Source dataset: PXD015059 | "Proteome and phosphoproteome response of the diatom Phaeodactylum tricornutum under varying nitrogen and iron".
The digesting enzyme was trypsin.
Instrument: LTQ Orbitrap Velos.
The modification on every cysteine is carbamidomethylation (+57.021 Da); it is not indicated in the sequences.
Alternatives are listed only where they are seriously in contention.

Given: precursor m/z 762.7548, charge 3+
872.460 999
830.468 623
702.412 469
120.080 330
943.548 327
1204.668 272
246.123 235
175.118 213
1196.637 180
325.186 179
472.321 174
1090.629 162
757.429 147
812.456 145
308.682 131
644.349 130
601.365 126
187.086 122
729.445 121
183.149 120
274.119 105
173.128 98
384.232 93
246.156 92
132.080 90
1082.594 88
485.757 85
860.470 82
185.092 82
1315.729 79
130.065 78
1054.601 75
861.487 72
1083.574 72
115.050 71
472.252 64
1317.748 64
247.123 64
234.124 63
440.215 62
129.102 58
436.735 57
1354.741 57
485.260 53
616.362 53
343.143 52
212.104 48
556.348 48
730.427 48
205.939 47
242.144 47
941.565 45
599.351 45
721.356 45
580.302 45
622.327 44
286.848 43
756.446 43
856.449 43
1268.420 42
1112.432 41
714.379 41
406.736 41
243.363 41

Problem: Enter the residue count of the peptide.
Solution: Residue count: 19.

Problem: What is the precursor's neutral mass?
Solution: 2285.243 Da; that is (m/z − 1.00728) times 3.

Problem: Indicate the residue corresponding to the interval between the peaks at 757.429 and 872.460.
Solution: Subtraction gives 115.031, which matches the residue mass of aspartate (D) (115.027).

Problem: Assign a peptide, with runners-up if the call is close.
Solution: LRNPYIDPLNFLQTELLAR (0.99)

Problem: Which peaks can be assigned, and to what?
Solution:
120.08  immonium F
175.12  y1
212.10  NP internal
246.16  y2
325.19  PLN internal
384.23  b3
406.74  y7-H2O++
436.74  b7++
440.22  DPLN internal
472.25  PLNF internal
472.32  y4
485.26  b8++
601.37  y5
644.35  b5
702.41  y6
757.43  b6
812.46  y7-H2O
830.47  y7
872.46  b7
943.55  y8
1054.60  a9
1082.59  b9
1090.63  y9
1196.64  b10
1204.67  y10
1317.75  y11

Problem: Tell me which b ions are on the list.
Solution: b3, b5, b6, b7, b8, b9 and b10.